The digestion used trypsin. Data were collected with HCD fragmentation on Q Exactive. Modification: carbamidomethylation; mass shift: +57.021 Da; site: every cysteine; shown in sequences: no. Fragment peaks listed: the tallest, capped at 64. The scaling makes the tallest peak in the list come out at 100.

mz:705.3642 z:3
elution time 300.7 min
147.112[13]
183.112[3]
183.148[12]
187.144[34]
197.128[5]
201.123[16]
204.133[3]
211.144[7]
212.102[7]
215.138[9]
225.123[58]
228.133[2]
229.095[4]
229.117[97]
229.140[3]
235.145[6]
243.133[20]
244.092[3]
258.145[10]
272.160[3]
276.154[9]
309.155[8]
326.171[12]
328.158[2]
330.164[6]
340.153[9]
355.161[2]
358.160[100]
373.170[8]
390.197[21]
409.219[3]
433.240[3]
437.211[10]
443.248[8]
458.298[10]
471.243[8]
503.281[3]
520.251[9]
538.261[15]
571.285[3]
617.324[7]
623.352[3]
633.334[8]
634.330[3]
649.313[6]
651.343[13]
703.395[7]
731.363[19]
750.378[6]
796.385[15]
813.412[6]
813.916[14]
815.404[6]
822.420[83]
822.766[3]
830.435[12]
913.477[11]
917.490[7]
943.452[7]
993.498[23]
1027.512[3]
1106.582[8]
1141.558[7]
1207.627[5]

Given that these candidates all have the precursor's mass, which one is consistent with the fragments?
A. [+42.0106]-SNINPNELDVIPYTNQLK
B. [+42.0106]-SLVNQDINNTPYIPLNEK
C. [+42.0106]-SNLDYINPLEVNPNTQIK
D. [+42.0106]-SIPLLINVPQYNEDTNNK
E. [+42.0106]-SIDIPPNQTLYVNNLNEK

[+42.0106]-SIDIPPNQTLYVNNLNEK, candidate E.

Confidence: confident
Assigned peaks: 147.112 is y1 | 183.148 is int. IP-28 | 201.123 is int. ID-28 | 211.144 is int. IP | 212.102 is int. PN | 215.138 is a2 | 225.123 is b2-18 | 228.133 is int. NL | 229.117 is int. ID | 243.133 is b2 | 244.092 is int. NE | 258.145 is y2-18 | 276.154 is y2 | 309.155 is int. PPN | 326.171 is int. DIP | 328.158 is int. VNN | 330.164 is a3 | 340.153 is b3-18 | 358.160 is b3 | 373.170 is y3-17 | 390.197 is y3 | 437.211 is int. PPNQ | 443.248 is a4 | 471.243 is b4 | 503.281 is y4 | 538.261 is int. PPNQT | 617.324 is y5 | 651.343 is int. PPNQTL | 731.363 is y6 | 813.412 is y7-17 | 822.420 is y14^2+ | 830.435 is y7 | 993.498 is y8 | 1106.582 is y9 | 1207.627 is y10